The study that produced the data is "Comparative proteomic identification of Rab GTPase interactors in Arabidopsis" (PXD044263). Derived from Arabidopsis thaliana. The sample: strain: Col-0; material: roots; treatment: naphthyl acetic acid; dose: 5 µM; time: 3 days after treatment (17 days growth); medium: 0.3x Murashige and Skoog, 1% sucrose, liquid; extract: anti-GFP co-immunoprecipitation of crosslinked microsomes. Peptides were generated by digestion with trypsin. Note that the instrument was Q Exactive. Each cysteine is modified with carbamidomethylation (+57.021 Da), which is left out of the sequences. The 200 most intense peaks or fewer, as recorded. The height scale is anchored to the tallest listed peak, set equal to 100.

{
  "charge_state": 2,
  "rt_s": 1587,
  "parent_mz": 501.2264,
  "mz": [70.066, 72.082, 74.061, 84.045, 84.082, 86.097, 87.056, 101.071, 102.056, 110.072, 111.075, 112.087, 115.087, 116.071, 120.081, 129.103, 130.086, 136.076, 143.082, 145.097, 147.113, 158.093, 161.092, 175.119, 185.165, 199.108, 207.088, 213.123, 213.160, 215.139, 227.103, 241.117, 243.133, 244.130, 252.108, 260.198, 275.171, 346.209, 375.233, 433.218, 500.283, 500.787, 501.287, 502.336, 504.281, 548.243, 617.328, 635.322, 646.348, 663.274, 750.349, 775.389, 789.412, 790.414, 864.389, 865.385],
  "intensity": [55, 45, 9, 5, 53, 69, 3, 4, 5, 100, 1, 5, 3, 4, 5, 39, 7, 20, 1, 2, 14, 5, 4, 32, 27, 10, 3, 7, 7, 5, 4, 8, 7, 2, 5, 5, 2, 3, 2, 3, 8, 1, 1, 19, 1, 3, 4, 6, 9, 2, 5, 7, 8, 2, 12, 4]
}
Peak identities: 175.119 (y1+), 375.233 (y3+), 504.281 (y4+), 635.322 (y5+), 750.349 (y6+), 864.389 (y7+), 252.108 (b2+), 158.093 (y1-NH3+), 244.130 (y4-NH3++), 84.045 (imm(E-H2O)), 86.097 (imm(L/I)), 87.056 (imm(N)), 102.056 (imm(E)), 110.072 (imm(H)), 112.087 (imm(R-NH3)), 111.075 (imm(H) isotope), 865.385 (y7+ isotope)
Call: HNDMESLR
ID confidence: 99%
PTMs: none; Molecular formula: C39H64N14O15S; Share of listed intensity explained: 38%; Bonds covered: 6 of 7; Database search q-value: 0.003; Taxon: Arabidopsis thaliana; Observed mass: 1000.438 Da; Order taken from the database: S6-L7